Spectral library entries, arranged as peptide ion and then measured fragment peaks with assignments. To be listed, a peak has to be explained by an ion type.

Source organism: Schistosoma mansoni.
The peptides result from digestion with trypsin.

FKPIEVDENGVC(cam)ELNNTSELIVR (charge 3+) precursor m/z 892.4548
211.144 4 int PI
228.135 4 int LN
245.077 5 int DE
257.161 3 y2-NH3
262.086 6 int C(cam)E-CO
274.188 13 y2
276.171 13 b2
290.080 18 int C(cam)E
340.186 15 int PIE
387.271 9 y3
403.165 6 int C(cam)EL
439.255 9 int PIEV
500.355 17 y4
554.283 8 int PIEVD
615.352 2 b5
629.397 11 y5
683.323 3 int PIEVDE
714.419 4 b6
716.431 43 y6
817.479 44 y7
829.449 4 b7
913.507 4 y8-H2O
914.498 9 y8-NH3
931.521 53 y8
958.490 2 b8
1027.545 5 y9-H2O
1028.539 30 y9-NH3
1045.564 100 y9
1112.524 3 b10-NH3
1129.553 27 b10
1141.622 13 y10-NH3
1158.655 34 y10
1210.601 4 b11-H2O
1228.614 20 b11
1270.662 9 y11-NH3
1287.689 25 y11
1429.720 4 y12-H2O
1430.696 14 y12-NH3
1447.724 27 y12
1517.683 8 b13
Estimated confidence: 99%

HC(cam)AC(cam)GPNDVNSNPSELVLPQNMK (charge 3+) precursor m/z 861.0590
185.092 2 int PS
202.083 3 int NS
212.104 1 int PN
226.119 3 int PQ
296.124 12 int PSE-H2O
298.098 8 b2
314.136 6 int PSE
327.130 2 int PND
340.162 9 int PQN
351.125 3 b3-H2O
369.135 2 b3
375.170 1 y3-NH3
384.152 4 int GPND
392.197 10 y3
427.221 6 int PSEL
453.247 1 int LPQN
471.205 8 int PQNM
520.256 2 y4
526.288 3 int PSELV
529.164 12 b4
586.186 8 b5
600.280 5 y5-NH3
617.308 100 y5
639.370 2 int PSELVL
730.390 33 y6
797.282 4 b7
829.460 17 y7
912.310 30 b8
942.548 10 y8
983.389 2 a9
1011.378 28 b9
1071.589 9 y9
1125.426 8 b10
1194.444 3 b11-H2O
1255.667 14 y11
1326.496 32 b12
Estimated confidence: 99%

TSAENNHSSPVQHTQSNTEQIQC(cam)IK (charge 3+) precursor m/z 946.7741
221.104 14 int HT-H2O
239.115 17 int HT
242.113 39 b3-H2O
260.197 17 y2
420.228 66 y3
531.262 25 y4-NH3
548.288 27 y4
661.372 41 y5
754.312 15 b7
918.459 27 y7
928.377 55 b9
1019.518 30 y8
1220.588 100 y10
1252.553 95 b12
1331.630 23 y11-NH3
1348.646 42 y11
1449.691 88 y12
Estimated confidence: 99%

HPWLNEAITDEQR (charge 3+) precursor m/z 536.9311
112.087 4 imm. R-NH3
175.119 29 y1
187.144 6 int IT-CO
197.129 6 int IT-H2O
215.139 5 int IT
217.082 5 int TD
235.119 26 b2
244.093 5 int NE
245.077 3 int DE
274.130 5 y4^2
284.140 5 int PW
286.151 5 y2-NH3
303.178 26 y2
403.188 17 b3-H2O
414.209 8 y3-H2O
432.221 35 y3
516.272 5 b4-H2O
534.283 6 b4
547.247 26 y4
630.318 9 b5-H2O
648.293 100 y5
759.358 26 b6-H2O
761.379 44 y6
777.369 36 b6
820.409 9 a7
830.397 17 b7-H2O
832.415 8 y7
848.407 24 b7
Estimated confidence: 99%